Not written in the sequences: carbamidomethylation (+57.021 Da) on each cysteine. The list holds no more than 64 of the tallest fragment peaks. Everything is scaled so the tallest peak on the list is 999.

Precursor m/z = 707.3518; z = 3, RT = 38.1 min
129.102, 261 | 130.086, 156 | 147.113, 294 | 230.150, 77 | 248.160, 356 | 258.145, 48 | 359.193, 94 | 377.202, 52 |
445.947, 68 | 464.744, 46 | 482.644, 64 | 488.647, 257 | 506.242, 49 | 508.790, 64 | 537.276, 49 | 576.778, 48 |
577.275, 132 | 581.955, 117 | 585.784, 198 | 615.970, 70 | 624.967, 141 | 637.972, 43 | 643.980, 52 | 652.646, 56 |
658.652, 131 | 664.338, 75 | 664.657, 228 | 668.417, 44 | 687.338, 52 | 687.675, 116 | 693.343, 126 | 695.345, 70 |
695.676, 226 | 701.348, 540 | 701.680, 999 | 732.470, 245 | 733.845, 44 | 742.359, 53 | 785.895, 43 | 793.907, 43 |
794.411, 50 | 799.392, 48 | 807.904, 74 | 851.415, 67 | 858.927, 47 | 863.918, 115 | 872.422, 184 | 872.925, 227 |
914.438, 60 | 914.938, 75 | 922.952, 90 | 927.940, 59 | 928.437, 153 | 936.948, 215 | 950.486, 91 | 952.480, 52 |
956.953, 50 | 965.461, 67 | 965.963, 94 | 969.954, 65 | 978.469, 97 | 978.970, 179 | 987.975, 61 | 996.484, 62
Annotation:
147.113 y1+
248.160 y2+
377.202 y3+
506.242 y4+
851.415 y7+
950.486 y8+
664.338 y16+++
585.784 b9++
807.904 b13++
872.422 b14++
936.948 b15++
129.102 y1-H2O+
130.086 y1-NH3+
230.150 y2-H2O+
359.193 y3-H2O+
576.778 b9-H2O++
577.275 b9-NH3++
742.359 b12-H2O++
799.392 b13-NH3++
863.918 b14-NH3++
927.940 b15-H2O++
928.437 b15-NH3++
978.469 b16-H2O++
701.348 precursor-H2O+++
701.680 precursor-NH3+++
872.925 b14++ iso1
978.970 b16-H2O++ iso1
Top hit: EREARERQDVMTLEETK
Match probability: 90%
Alternative assignments: n/a
Molecular formula: C85H146N28O33S | Mass error: +0.4 ppm | Share of listed intensity explained: 60% | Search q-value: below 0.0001 | Protein: Mediator of RNA polymerase II transcription subunit 15 isoform X1 (LOC113502404, A0A7E5WGE0) | Organism: Trichoplusia ni

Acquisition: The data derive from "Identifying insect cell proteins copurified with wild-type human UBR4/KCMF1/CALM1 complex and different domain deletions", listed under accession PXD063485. The biological source of the sample is Trichoplusia ni. Recorded for this sample: strain: High Five cells; material: purified recombinant human UBR4/KCMF1/CALM1 complex with copurified insect proteins; extract: HisTrap affinity and size-exclusion purification. Enzymatic digestion was performed using trypsin. MS instrument: Orbitrap Exploris 480 | fragmentation: HCD.